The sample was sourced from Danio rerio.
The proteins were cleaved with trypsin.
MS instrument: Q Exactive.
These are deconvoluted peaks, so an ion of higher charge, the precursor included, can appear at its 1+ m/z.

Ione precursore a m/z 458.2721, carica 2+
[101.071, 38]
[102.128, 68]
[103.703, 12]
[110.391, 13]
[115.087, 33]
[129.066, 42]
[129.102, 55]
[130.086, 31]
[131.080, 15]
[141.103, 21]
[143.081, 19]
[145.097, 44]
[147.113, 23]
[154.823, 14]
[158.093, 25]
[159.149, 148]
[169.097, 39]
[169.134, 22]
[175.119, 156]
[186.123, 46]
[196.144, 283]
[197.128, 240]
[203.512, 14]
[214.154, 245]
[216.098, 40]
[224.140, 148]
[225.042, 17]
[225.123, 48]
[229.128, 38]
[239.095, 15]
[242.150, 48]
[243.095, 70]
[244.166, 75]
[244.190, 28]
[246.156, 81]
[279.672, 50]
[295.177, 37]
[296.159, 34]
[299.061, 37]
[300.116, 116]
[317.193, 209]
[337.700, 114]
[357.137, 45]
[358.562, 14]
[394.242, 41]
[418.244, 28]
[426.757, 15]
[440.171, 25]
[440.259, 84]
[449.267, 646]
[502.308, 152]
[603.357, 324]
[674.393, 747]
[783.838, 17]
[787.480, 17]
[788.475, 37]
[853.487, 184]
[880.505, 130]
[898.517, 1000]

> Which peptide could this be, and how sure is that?
QLATK(cam)AAR
How sure: high, 90%

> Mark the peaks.
101.071 (a1), 115.087 (int. AA-28), 143.081 (int. AA), 158.093 (y1-17), 175.119 (y1), 214.154 (a2), 224.140 (b2-18), 225.123 (b2-17), 229.128 (y2-17), 242.150 (b2), 246.156 (y2), 295.177 (b3-18), 296.159 (b3-17), 317.193 (y3), 337.700 (y6(2+)), 394.242 (y7(2+)), 449.267 (precursor-18(2+)), 502.308 (y4), 603.357 (y5), 674.393 (y6), 787.480 (y7)

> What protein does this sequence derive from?
Histone H3.3 (h3f3a, Q6PI20), residues 20 to 27 (not unique: other genes encoding it, 5).

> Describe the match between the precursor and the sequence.
-0.1 ppm, based on a calculated m/z of 458.2722.

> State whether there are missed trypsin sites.
None present.